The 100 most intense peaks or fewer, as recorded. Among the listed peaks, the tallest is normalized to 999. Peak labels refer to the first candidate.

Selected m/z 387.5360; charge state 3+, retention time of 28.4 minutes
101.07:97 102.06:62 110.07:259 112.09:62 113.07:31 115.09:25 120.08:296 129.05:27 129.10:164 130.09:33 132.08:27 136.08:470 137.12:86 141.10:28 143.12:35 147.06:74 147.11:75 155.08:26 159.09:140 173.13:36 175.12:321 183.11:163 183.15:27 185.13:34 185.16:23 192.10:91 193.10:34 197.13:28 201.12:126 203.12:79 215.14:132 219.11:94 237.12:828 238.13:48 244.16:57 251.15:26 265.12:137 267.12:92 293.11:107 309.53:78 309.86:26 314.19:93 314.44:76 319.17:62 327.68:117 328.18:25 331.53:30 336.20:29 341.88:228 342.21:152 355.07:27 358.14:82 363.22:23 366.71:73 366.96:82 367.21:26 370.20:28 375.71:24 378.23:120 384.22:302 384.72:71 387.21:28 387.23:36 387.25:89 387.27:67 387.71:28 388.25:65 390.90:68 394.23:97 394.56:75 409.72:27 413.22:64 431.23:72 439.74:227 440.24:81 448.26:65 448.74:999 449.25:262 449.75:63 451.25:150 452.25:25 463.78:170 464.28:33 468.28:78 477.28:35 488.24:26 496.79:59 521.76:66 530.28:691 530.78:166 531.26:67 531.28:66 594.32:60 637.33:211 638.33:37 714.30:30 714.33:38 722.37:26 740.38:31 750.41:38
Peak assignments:
y1 +R 175.12
y3 +HR 468.28
y4^2 +W 327.68
y5^2 +I 384.22
y6^2 +E 448.74
y7^2 +Y 530.28
b2 +TY 265.12
y3-NH3 451.25
y4-NH3 637.33
y4-NH3^2 319.17
y5-NH3 750.41
y5-NH3^2 375.71
y6-H2O^2 439.74
y7-NH3^2 521.76
a2 237.12
internal YE 293.11
imm(E) 102.06
imm(H) 110.07
imm(R-NH3) 112.09
imm(Y) 136.08
imm(W) 159.09
a2 M+1 238.13
y4^2 M+1 328.18
y5^2 M+1 384.72
y6-H2O^2 M+1 440.24
y6^2 M+1 449.25
y6^2 M+2 449.75
y3-NH3 M+1 452.25
y7^2 M+1 530.78
y7^2 M+2 531.28
y4-NH3 M+1 638.33
Assignment: TYEIWHRR - 0.99
Modified residues: none
Formula: C53H77N17O13
Monoisotopic mass: 1159.5887 Da
Precursor error: -2.2 ppm
Matched intensity: 57%
Species: Homo sapiens
Precursor neutral mass: 1159.586 Da

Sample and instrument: Species of origin: Homo sapiens. Digestion of the proteins employed trypsin. For these spectra the fragmentation method was HCD.